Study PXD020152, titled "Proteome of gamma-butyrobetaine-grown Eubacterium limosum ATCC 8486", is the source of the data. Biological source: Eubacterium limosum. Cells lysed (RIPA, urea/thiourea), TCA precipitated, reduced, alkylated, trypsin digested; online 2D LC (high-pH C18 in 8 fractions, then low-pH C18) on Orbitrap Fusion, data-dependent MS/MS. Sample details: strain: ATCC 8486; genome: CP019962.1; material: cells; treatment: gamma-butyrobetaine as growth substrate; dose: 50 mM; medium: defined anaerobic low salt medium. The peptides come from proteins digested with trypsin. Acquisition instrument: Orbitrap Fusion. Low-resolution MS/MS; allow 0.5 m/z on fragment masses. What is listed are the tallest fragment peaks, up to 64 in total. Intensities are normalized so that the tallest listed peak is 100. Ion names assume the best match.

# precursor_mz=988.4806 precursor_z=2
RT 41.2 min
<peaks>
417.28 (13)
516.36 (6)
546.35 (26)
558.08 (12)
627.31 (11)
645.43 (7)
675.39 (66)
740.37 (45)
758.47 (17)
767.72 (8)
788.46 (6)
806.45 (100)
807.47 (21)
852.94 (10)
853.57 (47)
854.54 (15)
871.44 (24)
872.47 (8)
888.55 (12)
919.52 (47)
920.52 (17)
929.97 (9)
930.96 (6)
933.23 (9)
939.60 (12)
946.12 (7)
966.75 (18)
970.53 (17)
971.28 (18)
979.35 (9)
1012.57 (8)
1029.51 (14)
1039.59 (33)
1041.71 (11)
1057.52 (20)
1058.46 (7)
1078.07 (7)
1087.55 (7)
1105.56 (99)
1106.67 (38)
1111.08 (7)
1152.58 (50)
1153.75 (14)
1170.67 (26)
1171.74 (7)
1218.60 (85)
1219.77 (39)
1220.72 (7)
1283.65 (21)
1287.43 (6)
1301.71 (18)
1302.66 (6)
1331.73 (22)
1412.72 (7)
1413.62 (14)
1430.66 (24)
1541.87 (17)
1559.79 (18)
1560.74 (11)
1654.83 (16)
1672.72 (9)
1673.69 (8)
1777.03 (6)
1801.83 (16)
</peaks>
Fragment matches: 417.28 y3 +IER, 546.35 y4 +E, 675.39 y5 +E, 806.45 y6 +M, 919.52 y7 +L, 1105.56 y9 +DA, 1218.60 y10 +I, 1331.73 y11 +I, 852.94 y14++ +EDE, 888.55 y15++ +A, 516.36 b5, 645.43 b6 +E, 758.47 b7 +I, 871.44 b8 +I, 1057.52 b10 +DA, 1170.67 b11 +L, 1301.71 b12 +M, 1430.66 b13 +E, 1559.79 b14 +E, 1672.72 b15 +I, 1801.83 b16 +E, 1087.55 y9-H2O, 627.31 b6-H2O, 740.37 b7-H2O, 1039.59 b10-H2O, 1152.58 b11-H2O, 1283.65 b12-H2O, 1412.72 b13-H2O, 1654.83 b15-H2O, 979.35 precursor-H2O++, 807.47 y6 13C, 872.47 b8 13C, 920.52 y7 13C, 1058.46 b10 13C, 1106.67 y9 13C, 1153.75 b11-H2O 13C, 1171.74 b11 13C, 1219.77 y10 13C, 1302.66 b12 13C, 1560.74 b14 13C, 1673.69 b15 13C
Peptide matches:
1. TVAEDEIIDALMEEIER, very high, 99%
Mods: none
Error: +0.5 ppm
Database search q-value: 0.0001
Protein match: 4-hydroxy-3-methylbut-2-en-1-yl diphosphate synthase (flavodoxin) (ispG, A0ABT5UJ45)
Location: 337-353
Protein's organism: Eubacterium limosum